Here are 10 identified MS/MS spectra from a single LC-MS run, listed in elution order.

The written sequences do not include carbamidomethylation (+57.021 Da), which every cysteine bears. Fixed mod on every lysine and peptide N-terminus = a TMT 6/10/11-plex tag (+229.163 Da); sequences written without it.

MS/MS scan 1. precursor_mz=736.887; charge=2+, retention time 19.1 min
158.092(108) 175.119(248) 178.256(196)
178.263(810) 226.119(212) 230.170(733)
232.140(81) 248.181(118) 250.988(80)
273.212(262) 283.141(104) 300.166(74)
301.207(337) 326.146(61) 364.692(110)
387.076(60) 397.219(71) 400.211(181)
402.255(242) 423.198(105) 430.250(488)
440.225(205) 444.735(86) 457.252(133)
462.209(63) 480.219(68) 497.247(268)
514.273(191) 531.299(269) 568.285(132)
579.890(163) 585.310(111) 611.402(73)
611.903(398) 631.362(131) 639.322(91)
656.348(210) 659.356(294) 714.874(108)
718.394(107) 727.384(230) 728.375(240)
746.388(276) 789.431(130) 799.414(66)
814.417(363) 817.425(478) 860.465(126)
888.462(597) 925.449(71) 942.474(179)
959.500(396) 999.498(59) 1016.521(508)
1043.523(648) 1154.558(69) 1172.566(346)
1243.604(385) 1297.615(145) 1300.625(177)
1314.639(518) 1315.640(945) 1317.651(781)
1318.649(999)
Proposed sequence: AETQSAAAGPQGR (0.99)
Matched peaks: 175.12 is y1 | 232.14 is y2 | 457.25 is y4 | 514.27 is y5 | 585.31 is y6 | 656.35 is y7 | 727.38 is y8 | 814.42 is y9 | 942.47 is y10 | 1043.52 is y11 | 1172.57 is y12 | 301.21 is b1 | 430.25 is b2 | 531.30 is b3 | 659.36 is b4 | 746.39 is b5 | 817.43 is b6 | 888.46 is b7 | 959.50 is b8 | 1016.52 is b9 | 158.09 is y1-NH3 | 440.23 is y4-NH3 | 497.25 is y5-NH3 | 568.29 is y6-NH3 | 639.32 is y7-NH3 | 925.45 is y10-NH3 | 1154.56 is y12-H2O | 799.41 is b6-H2O | 999.50 is b9-NH3 | 273.21 is a1 | 402.26 is a2 | 631.36 is a4 | 718.39 is a5 | 789.43 is a6 | 860.47 is a7 | 728.38 is parent-NH3++ | 226.12 is internal-PQ | 283.14 is internal-GPQ | 230.17 is cleaved tag

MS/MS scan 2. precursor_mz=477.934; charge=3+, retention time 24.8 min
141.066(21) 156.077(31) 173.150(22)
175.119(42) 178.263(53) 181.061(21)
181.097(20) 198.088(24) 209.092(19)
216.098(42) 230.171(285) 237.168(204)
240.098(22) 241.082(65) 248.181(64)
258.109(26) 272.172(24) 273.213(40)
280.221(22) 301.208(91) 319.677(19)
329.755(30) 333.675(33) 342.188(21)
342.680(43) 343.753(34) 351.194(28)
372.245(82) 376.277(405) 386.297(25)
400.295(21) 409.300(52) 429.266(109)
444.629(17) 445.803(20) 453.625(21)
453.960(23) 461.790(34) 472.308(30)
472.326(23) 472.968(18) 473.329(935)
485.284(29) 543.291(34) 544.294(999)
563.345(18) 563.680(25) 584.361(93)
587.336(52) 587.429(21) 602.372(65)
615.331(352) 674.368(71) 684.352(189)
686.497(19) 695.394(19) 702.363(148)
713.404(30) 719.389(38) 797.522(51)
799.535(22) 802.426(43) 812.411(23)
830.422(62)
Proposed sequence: AAGDASQEPK (0.99)
Matched peaks: 376.28 is y1 | 473.33 is y2 | 237.17 is y2++ | 602.37 is y3 | 301.21 is b1 | 372.25 is b2 | 429.27 is b3 | 544.29 is b4 | 615.33 is b5 | 702.36 is b6 | 830.42 is b7 | 584.36 is y3-H2O | 713.40 is y4-NH3 | 684.35 is b6-H2O | 812.41 is b7-H2O | 273.21 is a1 | 587.34 is a5 | 674.37 is a6 | 802.43 is a7 | 198.09 is internal-SQ-H2O | 216.10 is internal-SQ | 240.10 is internal-QE-H2O | 258.11 is internal-QE | 230.17 is cleaved tag

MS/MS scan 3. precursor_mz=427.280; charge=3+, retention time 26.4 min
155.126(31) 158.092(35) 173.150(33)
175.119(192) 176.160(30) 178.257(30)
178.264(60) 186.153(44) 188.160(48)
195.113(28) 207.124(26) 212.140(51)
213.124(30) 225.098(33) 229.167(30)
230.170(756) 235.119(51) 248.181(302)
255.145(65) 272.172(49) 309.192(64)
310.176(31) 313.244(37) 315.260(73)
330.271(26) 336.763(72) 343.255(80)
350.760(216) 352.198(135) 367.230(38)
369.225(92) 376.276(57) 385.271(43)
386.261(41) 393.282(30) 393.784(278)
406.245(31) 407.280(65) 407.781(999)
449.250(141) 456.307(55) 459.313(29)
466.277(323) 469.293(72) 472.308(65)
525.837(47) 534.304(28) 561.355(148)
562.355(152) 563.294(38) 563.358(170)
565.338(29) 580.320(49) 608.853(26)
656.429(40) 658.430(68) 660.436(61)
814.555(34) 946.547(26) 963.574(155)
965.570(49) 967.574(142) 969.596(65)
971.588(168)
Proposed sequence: IKNPPPR (0.99)
Matched peaks: 175.12 is y1 | 272.17 is y2 | 369.23 is y3 | 466.28 is y4 | 580.32 is y5 | 469.29 is y6++ | 343.26 is b1 | 350.76 is b2++ | 814.56 is b3 | 407.78 is b3++ | 456.31 is b4++ | 158.09 is y1-NH3 | 255.15 is y2-NH3 | 352.20 is y3-NH3 | 449.25 is y4-NH3 | 563.29 is y5-NH3 | 315.26 is a1 | 195.11 is internal-PP | 472.31 is internal-KN | 230.17 is cleaved tag

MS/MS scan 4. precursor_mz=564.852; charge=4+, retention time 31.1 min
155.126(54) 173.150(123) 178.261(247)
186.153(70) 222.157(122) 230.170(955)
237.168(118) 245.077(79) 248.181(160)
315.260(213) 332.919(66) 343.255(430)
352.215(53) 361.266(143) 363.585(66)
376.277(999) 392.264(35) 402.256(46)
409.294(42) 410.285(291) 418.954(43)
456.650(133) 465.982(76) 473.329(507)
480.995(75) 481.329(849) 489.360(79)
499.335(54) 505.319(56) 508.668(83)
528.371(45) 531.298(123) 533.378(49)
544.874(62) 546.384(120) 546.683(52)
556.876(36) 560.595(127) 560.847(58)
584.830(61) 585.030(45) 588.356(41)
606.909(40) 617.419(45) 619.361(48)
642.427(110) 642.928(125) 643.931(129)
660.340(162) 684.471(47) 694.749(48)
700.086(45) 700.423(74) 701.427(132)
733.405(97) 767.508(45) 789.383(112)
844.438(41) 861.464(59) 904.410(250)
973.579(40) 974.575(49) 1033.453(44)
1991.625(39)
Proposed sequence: KSGKPPLQNNEK (0.99)
Matched peaks: 376.28 is y1 | 505.32 is y2 | 619.36 is y3 | 733.41 is y4 | 861.46 is y5 | 584.83 is y8++ | 544.87 is b4++ | 363.59 is b4+++ | 465.98 is b7+++ | 508.67 is b8+++ | 546.68 is b9+++ | 844.44 is y5-NH3 | 560.60 is parent-NH3++++ | 230.17 is cleaved tag | 560.85 is parent-NH3++++ iso1

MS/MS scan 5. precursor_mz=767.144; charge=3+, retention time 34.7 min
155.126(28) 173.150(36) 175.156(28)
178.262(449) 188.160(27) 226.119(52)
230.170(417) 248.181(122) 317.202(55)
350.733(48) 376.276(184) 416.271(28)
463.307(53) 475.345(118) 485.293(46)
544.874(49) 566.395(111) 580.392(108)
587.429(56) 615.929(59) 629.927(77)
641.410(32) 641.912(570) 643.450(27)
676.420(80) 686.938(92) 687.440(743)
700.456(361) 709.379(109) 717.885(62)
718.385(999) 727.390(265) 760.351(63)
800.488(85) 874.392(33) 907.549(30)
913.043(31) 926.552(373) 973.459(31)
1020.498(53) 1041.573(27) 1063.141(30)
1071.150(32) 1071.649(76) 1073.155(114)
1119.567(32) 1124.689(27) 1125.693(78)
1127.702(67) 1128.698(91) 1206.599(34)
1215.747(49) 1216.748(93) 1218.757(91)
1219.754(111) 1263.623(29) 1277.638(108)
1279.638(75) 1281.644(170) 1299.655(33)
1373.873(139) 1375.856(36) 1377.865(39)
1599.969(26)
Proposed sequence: KKGSAVDPEPQVK (0.99)
Matched peaks: 376.28 is y1 | 475.35 is y2 | 700.46 is y4 | 350.73 is y4++ | 926.55 is y6 | 1041.57 is y7 | 587.43 is b1 | 544.87 is b4++ | 580.39 is b5++ | 629.93 is b6++ | 1373.87 is b7 | 687.44 is b7++ | 1599.97 is b9 | 800.49 is b9++ | 913.04 is b11++ | 230.17 is cleaved tag

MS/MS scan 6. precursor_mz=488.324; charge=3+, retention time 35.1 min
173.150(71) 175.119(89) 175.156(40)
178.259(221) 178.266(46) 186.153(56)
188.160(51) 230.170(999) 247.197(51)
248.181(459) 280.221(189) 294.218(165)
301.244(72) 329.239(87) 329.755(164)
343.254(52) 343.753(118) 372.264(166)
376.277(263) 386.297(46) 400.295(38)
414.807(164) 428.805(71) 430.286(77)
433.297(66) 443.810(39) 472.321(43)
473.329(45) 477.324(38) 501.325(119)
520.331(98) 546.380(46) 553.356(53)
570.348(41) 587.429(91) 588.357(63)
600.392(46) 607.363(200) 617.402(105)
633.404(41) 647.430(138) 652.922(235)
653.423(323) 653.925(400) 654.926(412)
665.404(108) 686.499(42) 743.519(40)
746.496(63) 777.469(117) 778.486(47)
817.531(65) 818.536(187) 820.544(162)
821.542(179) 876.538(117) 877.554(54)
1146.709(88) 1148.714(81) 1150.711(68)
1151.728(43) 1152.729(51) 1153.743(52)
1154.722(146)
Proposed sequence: KVGISSGK (0.99)
Matched peaks: 376.28 is y1 | 433.30 is y2 | 520.33 is y3 | 607.36 is y4 | 777.47 is y6 | 876.54 is y7 | 587.43 is b1 | 294.22 is b1++ | 686.50 is b2 | 343.75 is b2++ | 743.52 is b3 | 372.26 is b3++ | 428.81 is b4++ | 472.32 is b5++ | 230.17 is cleaved tag

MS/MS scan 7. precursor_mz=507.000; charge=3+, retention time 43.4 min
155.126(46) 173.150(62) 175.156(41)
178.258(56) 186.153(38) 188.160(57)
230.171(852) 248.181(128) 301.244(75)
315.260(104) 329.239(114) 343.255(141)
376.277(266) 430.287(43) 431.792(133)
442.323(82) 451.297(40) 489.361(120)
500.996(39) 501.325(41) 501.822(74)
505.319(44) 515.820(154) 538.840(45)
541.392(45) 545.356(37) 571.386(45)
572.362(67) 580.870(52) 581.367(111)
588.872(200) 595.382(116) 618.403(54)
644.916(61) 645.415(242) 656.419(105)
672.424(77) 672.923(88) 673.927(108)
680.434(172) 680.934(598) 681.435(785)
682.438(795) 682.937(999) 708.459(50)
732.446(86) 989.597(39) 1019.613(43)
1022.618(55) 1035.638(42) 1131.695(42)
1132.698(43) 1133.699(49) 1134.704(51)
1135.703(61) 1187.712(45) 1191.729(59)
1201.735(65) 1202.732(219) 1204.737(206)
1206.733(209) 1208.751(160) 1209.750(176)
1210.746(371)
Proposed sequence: LSKNELK (0.90)
Matched peaks: 376.28 is y1 | 489.36 is y2 | 618.40 is y3 | 732.45 is y4 | 545.36 is y5++ | 588.87 is y6++ | 343.26 is b1 | 430.29 is b2 | 451.30 is b4++ | 515.82 is b5++ | 572.36 is b6++ | 315.26 is a1 | 501.00 is parent-H2O+++ | 501.33 is parent-NH3+++ | 230.17 is cleaved tag

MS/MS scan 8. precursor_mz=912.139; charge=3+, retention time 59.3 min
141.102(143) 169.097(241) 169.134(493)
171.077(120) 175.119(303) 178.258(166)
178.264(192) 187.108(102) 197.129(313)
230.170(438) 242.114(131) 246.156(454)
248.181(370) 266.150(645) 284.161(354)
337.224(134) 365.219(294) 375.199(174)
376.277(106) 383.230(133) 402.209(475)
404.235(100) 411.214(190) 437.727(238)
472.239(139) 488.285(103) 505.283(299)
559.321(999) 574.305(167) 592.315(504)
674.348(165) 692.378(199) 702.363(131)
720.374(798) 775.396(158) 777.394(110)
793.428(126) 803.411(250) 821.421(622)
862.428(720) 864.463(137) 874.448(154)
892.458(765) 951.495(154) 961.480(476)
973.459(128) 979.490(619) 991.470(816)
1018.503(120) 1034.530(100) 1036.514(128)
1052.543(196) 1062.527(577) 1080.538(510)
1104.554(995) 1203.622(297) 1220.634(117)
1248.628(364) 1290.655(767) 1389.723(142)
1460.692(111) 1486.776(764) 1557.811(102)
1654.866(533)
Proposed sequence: SSTSQTASTPAPVSVIESTDAIEAR (0.99)
Matched peaks: 175.12 is y1 | 246.16 is y2 | 375.20 is y3 | 488.29 is y4 | 559.32 is y5 | 674.35 is y6 | 775.40 is y7 | 862.43 is y8 | 991.47 is y9 | 1104.55 is y10 | 1203.62 is y11 | 1290.66 is y12 | 1389.72 is y13 | 1486.78 is y14 | 1557.81 is y15 | 1654.87 is y16 | 404.24 is b2 | 505.28 is b3 | 592.32 is b4 | 720.37 is b5 | 821.42 is b6 | 892.46 is b7 | 979.49 is b8 | 1080.54 is b9 | 1248.63 is b11 | 973.46 is y9-H2O | 574.31 is b4-H2O | 702.36 is b5-H2O | 803.41 is b6-H2O | 874.45 is b7-H2O | 961.48 is b8-H2O | 1062.53 is b9-H2O | 692.38 is a5 | 793.43 is a6 | 864.46 is a7 | 951.50 is a8 | 1052.54 is a9 | 1220.63 is a11 | 141.10 is internal-PA-CO | 169.10 is internal-PA | 169.13 is internal-PV-CO | 187.11 is internal-VS | 197.13 is internal-PV | 266.15 is internal-PAP | 284.16 is internal-PVS | 365.22 is internal-PAPV | 383.23 is internal-PVSV | 230.17 is cleaved tag

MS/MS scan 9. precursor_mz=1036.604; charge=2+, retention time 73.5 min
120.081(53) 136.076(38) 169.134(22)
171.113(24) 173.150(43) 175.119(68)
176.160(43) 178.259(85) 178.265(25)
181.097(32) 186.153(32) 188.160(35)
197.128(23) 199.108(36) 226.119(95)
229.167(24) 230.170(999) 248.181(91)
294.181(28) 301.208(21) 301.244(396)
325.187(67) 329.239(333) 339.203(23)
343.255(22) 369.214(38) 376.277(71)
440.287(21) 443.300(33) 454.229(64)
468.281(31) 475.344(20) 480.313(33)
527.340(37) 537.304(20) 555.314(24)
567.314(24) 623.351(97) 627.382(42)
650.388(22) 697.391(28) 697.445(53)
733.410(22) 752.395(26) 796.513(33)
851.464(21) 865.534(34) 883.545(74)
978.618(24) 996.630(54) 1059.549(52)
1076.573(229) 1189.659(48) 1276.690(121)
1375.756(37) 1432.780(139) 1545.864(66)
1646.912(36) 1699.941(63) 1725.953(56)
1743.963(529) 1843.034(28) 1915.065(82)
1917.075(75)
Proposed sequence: VPTLGVSLPQVELTSFR (0.99)
Matched peaks: 175.12 is y1 | 623.35 is y5 | 752.40 is y6 | 851.46 is y7 | 1076.57 is y9 | 1189.66 is y10 | 1276.69 is y11 | 1375.76 is y12 | 1432.78 is y13 | 1545.86 is y14 | 1646.91 is y15 | 1743.96 is y16 | 329.24 is b1 | 527.34 is b3 | 697.45 is b5 | 796.51 is b6 | 883.55 is b7 | 996.63 is b8 | 1059.55 is y9-NH3 | 1725.95 is y16-H2O | 865.53 is b7-H2O | 978.62 is b8-H2O | 301.24 is a1 | 171.11 is internal-LG | 181.10 is internal-PT-H2O | 199.11 is internal-PT | 226.12 is internal-PQ | 325.19 is internal-PQV | 339.20 is internal-LPQ | 369.21 is internal-PTLG | 454.23 is internal-PQVE | 468.28 is internal-PTLGV | 555.31 is internal-PTLGVS | 567.31 is internal-PQVEL | 120.08 is immonium F | 230.17 is cleaved tag

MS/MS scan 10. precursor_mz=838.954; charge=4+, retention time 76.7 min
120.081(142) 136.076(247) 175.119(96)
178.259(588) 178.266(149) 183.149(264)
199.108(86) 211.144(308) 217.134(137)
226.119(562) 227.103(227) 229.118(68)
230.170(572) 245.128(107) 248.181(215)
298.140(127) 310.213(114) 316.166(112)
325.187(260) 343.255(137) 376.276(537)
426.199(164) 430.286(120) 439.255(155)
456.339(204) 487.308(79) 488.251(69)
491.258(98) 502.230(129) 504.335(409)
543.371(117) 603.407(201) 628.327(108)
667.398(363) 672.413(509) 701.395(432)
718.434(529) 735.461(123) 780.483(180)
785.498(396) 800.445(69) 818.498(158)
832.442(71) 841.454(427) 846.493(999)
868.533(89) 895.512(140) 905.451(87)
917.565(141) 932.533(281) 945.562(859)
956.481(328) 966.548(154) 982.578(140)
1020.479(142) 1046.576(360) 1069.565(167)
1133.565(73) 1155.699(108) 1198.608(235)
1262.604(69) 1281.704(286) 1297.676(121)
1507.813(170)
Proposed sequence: TVLELM[Oxidation]NPEAQLPQVYPFAADLYQK (0.99)
Matched peaks: 376.28 is y1 | 504.34 is y2 | 667.40 is y3 | 780.48 is y4 | 895.51 is y5 | 966.55 is y6 | 1281.70 is y9 | 430.29 is b2 | 543.37 is b3 | 672.41 is b4 | 785.50 is b5 | 932.53 is b6 | 1046.58 is b7 | 487.31 is y2-NH3 | 439.26 is y5-H2O++ | 868.53 is b6-CH4SO | 982.58 is b7-CH4SO | 298.14 is internal-PEA | 316.17 is internal-PFA | 325.19 is internal-PQV | 426.20 is internal-PEAQ | 488.25 is internal-PQVY | 502.23 is internal-PFAAD | 120.08 is immonium F | 136.08 is immonium Y | 230.17 is cleaved tag
Apparently also in the isolation window: LLFDQVPLVEIDGM[Oxidation]PLTQSR/3 at m/z 839.46, with 175.12 is y1 | 456.34 is b2 | 491.26 is y4 | 603.41 is b3 | 701.40 is y6 | 718.43 is b4 | 846.49 is b5 | 905.45 is y8 | 945.56 is b6 | 1020.48 is y9 | 1133.57 is y10 | 1155.70 is b8 | 1262.60 is y11

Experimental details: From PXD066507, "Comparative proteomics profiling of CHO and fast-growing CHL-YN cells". Origin (species): Cricetulus griseus. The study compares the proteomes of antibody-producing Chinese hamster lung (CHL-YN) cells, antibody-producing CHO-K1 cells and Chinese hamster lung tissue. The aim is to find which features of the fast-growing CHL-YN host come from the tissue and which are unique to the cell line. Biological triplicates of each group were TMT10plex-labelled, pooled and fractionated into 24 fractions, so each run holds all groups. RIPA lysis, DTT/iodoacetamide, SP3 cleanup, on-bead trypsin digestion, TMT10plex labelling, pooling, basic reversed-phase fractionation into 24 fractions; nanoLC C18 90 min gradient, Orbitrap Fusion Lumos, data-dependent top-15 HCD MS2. Sample conditions: tmt channels: CHO-K1-IgG cells, CHL-YN-IgG cells, lung tissue (triplicates); fraction: 24. Proteolysis: trypsin. Mass spectrometer: Orbitrap Fusion Lumos. Fragmentation method: HCD.